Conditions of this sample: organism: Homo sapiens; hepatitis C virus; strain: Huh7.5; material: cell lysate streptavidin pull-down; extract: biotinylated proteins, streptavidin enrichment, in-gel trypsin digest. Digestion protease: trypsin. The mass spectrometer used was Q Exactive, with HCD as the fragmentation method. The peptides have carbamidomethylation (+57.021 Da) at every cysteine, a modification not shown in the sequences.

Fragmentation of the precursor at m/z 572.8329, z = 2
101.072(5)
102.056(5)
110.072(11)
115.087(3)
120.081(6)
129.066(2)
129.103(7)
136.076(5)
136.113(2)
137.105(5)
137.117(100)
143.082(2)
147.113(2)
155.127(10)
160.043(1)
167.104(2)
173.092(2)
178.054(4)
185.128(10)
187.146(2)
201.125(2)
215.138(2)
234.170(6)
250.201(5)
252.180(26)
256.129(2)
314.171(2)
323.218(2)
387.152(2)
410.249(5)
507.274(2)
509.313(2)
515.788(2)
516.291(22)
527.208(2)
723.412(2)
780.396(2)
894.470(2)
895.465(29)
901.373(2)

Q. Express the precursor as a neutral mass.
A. It is 1143.651 Da, since (m/z − 1.00728) × 2 gives that value.

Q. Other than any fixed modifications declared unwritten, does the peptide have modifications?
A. Yes, this peptide carries a heavy SILAC label on K2 and a heavy SILAC label on K11.

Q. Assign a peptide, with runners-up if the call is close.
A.
1. IK(+8)GDVDVSAPK(+8) - high, 99%

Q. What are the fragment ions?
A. 137.117 y1-H2O, 155.127 y1, 234.170 y2-H2O, 250.201 b2, 252.180 y2, 256.129 int SAP, 314.171 int VDV, 323.218 y3, 387.152 int GDVD, 410.249 y4, 509.313 y5, 516.291 y10(2+), 723.412 y7, 895.465 y9